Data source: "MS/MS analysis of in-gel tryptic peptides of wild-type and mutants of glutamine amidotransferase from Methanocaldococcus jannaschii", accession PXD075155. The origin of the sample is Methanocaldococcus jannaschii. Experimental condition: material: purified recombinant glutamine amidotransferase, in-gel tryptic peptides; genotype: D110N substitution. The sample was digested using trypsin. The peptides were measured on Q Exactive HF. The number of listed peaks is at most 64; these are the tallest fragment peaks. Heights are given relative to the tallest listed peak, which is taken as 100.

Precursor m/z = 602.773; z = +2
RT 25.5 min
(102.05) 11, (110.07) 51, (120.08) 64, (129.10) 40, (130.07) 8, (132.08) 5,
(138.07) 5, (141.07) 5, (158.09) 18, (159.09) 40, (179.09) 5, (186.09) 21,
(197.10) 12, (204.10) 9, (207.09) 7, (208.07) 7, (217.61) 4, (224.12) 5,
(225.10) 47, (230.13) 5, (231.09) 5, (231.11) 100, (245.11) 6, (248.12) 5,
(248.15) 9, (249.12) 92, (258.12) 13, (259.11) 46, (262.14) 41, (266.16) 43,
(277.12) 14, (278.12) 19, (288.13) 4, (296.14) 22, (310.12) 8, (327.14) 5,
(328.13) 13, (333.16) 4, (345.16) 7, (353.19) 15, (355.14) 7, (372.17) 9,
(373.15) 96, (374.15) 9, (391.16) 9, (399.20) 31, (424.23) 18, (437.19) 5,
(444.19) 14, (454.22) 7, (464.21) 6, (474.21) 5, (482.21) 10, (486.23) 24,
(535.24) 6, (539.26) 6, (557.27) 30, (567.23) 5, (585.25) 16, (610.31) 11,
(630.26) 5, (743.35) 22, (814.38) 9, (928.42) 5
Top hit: EFNAWASHKD [0.99]
PTMs: none
Theoretical neutral mass: 1203.5309 Da
Matched intensity: 71%
Bond coverage: 7 of 9
Source protein: GMP synthase [glutamine-hydrolyzing] subunit A (guaAA, Q58970)
Species: Methanocaldococcus jannaschii
Order taken from the database: E1-F2, K9-D10
Peak labels: 262.14 y2, 399.20 y3, 486.23 y4, 557.27 y5, 743.35 y6, 814.38 y7, 928.42 y8, 277.12 b2, 391.16 b3, 245.11 y2-NH3, 539.26 y5-H2O, 259.11 b2-H2O, 373.15 b3-H2O, 444.19 b4-H2O, 630.26 b5-H2O, 102.05 a1, 249.12 a2, 197.10 internal SH-CO, 207.09 internal SH-H2O, 225.10 internal SH, 230.13 internal AW-CO, 258.12 internal AW, 266.16 internal HK, 278.12 internal ASH-H2O, 296.14 internal ASH, 327.14 internal WAS-H2O, 333.16 internal FNA, 345.16 internal WAS, 353.19 internal SHK, 372.17 internal NAW, 424.23 internal ASHK, 482.21 internal WASH, 110.07 immonium H, 120.08 immonium F, 159.09 immonium W